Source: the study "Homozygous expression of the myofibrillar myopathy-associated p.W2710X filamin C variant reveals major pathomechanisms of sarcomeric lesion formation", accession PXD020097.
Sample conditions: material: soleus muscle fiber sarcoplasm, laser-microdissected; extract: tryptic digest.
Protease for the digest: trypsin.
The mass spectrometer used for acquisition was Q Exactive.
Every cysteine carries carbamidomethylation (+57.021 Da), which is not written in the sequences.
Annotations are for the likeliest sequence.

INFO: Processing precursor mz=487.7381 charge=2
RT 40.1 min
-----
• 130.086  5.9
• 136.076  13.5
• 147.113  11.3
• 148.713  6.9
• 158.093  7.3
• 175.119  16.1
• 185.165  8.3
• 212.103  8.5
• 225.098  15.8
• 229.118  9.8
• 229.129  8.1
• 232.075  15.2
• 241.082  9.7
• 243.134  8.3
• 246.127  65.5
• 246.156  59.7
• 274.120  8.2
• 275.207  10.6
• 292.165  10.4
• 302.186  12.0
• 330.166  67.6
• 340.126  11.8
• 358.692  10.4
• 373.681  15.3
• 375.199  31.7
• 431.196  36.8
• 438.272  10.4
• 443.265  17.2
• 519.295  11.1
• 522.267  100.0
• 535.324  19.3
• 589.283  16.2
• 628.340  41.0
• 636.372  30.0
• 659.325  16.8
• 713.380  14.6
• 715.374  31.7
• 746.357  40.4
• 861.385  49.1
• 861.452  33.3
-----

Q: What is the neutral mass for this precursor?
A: The m/z less the proton mass (1.00728), all multiplied by 2, is 973.462 Da.

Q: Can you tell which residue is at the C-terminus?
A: R = arginine.

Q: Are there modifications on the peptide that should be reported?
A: No reportable modification.

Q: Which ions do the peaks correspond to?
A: y4 at 522.27; y5++ at 330.17; y2 at 246.16; y7 at 861.39; y6 at 746.36; y7++ at 431.20; y3 at 375.20; y5 at 659.33; y1 at 175.12; internal SH at 225.10; y6++ at 373.68; internal DSH at 340.13; b2 at 229.12; y2-NH3 at 229.13; y1-NH3 at 158.09

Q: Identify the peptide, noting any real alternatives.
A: IDSHFEAR
Estimated confidence: 99%
Next best: n/a

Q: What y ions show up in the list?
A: y1, y2, y3, y4, y5, y6 and y7.